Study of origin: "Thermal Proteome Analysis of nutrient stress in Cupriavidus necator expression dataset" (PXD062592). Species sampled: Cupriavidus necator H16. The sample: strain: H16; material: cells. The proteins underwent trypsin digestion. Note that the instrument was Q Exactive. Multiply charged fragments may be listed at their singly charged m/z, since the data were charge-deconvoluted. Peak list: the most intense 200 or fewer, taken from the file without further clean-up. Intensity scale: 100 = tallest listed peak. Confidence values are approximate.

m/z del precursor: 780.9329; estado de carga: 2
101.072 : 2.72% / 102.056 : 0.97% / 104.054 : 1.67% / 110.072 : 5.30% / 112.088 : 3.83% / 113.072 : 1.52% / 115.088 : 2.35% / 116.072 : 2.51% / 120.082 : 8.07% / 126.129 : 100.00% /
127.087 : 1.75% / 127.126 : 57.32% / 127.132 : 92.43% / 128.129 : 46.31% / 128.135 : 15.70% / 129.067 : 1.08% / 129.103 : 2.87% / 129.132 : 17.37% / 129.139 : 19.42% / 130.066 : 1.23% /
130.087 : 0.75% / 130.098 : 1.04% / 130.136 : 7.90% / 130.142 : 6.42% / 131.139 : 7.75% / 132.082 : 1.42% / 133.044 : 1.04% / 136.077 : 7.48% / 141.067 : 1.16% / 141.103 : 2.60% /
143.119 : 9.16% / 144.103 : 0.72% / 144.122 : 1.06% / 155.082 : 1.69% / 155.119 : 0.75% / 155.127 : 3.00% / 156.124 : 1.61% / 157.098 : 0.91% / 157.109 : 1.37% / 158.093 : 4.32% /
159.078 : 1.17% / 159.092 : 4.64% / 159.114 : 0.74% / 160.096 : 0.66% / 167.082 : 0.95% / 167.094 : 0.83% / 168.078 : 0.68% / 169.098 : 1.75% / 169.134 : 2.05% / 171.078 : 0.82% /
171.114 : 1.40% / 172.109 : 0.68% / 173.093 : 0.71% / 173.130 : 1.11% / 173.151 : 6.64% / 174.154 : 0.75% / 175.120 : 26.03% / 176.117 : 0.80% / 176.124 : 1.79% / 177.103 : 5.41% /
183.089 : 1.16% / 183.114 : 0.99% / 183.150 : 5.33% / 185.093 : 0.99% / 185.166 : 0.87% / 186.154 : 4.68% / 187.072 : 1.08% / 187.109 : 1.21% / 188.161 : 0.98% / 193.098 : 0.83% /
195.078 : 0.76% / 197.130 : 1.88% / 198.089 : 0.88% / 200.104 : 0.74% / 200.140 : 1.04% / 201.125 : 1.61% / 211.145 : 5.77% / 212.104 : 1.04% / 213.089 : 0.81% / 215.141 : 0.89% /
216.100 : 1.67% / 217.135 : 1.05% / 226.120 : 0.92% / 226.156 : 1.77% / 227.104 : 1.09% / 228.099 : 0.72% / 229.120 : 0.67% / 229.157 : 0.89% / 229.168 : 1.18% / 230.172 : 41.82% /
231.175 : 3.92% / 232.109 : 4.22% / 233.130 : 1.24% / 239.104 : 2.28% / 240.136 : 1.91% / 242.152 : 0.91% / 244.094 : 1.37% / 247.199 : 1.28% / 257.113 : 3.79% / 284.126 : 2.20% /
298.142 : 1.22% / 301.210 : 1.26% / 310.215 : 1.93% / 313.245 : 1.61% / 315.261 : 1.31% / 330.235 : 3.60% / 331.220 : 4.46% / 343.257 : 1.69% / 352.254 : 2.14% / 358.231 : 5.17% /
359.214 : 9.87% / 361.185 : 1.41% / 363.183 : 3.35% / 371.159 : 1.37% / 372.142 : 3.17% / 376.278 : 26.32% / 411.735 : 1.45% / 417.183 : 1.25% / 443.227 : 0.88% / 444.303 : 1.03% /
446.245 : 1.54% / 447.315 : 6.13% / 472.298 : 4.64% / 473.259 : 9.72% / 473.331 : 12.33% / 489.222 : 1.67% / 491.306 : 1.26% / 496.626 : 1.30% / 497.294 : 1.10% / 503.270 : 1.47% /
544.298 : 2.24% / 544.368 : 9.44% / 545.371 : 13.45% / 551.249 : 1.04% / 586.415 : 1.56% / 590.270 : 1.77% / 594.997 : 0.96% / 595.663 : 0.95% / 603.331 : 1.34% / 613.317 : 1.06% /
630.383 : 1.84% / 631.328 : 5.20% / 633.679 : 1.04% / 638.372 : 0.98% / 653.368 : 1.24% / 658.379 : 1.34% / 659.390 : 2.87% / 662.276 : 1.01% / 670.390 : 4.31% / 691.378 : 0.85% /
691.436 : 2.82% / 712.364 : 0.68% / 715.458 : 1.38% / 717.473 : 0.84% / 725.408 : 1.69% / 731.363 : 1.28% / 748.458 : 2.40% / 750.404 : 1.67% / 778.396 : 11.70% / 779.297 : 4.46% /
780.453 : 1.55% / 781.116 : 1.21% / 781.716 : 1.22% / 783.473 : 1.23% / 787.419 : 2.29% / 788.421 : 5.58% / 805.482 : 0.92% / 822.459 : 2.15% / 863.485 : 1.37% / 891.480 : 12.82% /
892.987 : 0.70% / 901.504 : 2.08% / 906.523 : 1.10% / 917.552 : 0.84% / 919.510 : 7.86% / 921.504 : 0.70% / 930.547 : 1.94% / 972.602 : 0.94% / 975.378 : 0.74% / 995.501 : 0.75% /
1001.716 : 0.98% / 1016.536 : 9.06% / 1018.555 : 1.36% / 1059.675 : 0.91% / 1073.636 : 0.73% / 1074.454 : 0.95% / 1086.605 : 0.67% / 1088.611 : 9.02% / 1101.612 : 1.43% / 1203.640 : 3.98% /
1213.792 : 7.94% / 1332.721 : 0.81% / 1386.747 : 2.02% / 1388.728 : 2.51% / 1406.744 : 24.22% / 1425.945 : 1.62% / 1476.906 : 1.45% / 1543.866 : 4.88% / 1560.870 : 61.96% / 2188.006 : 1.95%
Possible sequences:
1) (+229.16)-QDASFLPLVADR (0.99)
Modified residues: a TMT 6/10/11-plex tag on the N-terminus
Calculated monoisotopic mass: 1559.8510 Da
Intensity explained: 61%
Bond coverage: 9 of 11
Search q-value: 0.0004
From protein: Lipopolysaccharide assembly protein B (lapB, Q0KDH3)
Position in protein: 243-254
Neutral mass: 1559.851 Da
Order not fixed by the main ion series: P7-L8, A10-D11
Peak identities: 101.072 Imm-Q, 112.088 Imm-R-17, 120.082 Imm-F, 126.129 reporter, 127.126 reporter, 127.132 reporter, 128.129 reporter, 128.135 reporter, 129.132 reporter, 129.139 reporter, 130.136 reporter, 130.142 reporter, 131.139 reporter, 157.109 y1-18, 158.093 y1-17, 175.120 y1, 176.124 y1 iso1, 230.172 intact tag, 231.175 intact tag iso1, 310.215 internal PLV, 330.235 a1, 358.231 b1, 361.185 y3, 443.227 y4-17, 473.259 b2, 544.298 b3, 603.331 a4, 613.317 b4-18, 631.328 b4, 653.368 y6-17, 670.390 y6, 750.404 a5, 778.396 b5, 783.473 y7, 863.485 a6, 891.480 b6, 930.547 y8, 1088.611 y10, 1101.612 b8, 1203.640 y11, 1386.747 b11, 1560.870 prec